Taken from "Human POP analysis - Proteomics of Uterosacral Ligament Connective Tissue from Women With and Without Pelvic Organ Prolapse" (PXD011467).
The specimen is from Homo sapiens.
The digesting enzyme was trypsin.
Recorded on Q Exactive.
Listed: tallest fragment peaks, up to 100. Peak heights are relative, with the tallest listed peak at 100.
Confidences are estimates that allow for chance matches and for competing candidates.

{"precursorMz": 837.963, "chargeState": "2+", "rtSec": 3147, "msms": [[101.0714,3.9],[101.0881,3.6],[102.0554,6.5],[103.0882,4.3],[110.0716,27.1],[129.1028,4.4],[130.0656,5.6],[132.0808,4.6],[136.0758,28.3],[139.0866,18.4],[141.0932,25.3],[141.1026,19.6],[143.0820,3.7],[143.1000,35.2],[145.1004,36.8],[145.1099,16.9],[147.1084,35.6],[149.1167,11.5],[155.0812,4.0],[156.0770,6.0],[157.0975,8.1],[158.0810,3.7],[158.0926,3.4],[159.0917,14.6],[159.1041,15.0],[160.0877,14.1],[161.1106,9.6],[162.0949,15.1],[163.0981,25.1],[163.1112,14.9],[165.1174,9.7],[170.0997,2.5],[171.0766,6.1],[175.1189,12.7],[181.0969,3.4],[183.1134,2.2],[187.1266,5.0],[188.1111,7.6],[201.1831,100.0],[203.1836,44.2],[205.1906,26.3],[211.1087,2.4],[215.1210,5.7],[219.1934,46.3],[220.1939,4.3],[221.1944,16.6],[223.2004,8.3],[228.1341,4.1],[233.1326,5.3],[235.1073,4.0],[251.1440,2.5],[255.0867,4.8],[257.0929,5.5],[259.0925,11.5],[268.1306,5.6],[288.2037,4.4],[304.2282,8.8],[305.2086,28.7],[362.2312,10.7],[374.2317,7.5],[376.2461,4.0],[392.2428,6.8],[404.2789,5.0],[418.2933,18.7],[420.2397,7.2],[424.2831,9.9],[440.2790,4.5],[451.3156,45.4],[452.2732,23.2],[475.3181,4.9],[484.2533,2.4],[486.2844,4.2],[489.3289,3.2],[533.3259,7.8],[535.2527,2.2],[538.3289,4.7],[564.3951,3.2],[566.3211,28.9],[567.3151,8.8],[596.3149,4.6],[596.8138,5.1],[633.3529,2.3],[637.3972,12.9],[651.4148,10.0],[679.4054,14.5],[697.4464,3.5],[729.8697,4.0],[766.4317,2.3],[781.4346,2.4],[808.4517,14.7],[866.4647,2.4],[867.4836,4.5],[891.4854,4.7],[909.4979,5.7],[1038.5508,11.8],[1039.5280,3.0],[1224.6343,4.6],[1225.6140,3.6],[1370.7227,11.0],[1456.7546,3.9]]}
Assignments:
y1 +K[+304.2054]: 451.3156
y2 +W: 637.3972
y3 +E: 766.4317
y4 +T: 867.4836
b1 +[+304.2054]-F: 452.2732
b2 +N: 566.3211
b3 +L: 679.4054
b4 +E: 808.4517
b5 +T: 909.4979
b6 +E: 1038.5508
b7 +W: 1224.6343
b5-H2O: 891.4854
a1: 424.2831
a2: 538.3289
a3: 651.4148
imm(E): 102.0554
imm(W): 159.0917
Proposed sequence: [+304.2054]-FNLETEWK[+304.2054] 99%
PTMs: an iTRAQ 8-plex tag on the N-terminus and an iTRAQ 8-plex tag on K8
Formula: C64[13C]14H119N17[15N]2O21
Explained intensity: 19%
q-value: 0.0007
Protein: Dynamin-like GTPase OPA1, mitochondrial (OPA1, O60313)
Residues: 572-579
Organism: Homo sapiens
Measured neutral mass: 1673.911 Da
Residues the ladder does not order: none